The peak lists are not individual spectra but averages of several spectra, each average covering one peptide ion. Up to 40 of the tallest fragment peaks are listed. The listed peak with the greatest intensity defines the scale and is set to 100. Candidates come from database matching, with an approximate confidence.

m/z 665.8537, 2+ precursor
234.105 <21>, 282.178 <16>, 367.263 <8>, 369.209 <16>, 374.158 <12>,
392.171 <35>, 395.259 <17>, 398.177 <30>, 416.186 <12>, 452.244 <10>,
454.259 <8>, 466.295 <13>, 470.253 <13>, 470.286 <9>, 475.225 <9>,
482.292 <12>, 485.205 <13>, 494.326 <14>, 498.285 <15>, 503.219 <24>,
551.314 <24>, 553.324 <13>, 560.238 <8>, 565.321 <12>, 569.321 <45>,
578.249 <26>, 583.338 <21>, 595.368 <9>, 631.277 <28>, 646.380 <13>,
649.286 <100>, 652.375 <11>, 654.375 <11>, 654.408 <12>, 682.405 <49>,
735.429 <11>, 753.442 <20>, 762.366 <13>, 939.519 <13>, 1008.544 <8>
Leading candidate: VTSPIAIAWSASQ (99%)
Formula: C60H95N15O19
Backbone bonds with an ion: 6 of 12
Order not fixed by the main ion series: V1-I5, S10-A11, S12-Q13
Fragment ions: y6 649.286, b7 682.405, b6 569.321, y4 392.171, y6-18 631.277, y5 578.249, b6-18 551.314, y2 234.105, b8 753.442, PIAI internal 395.259, PIA internal 282.178, SPIA internal 369.209, b5 498.285, PIAIA internal 466.295, y7 762.366, b9 939.519, y4-18 374.158, AWSA internal 416.186, a7 654.408, b8-18 735.429, PIAIAW internal 652.375, a5 470.286, y5-18 560.238, b10-18 1008.544

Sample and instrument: Derived from Zea mays. Fragmented by CID.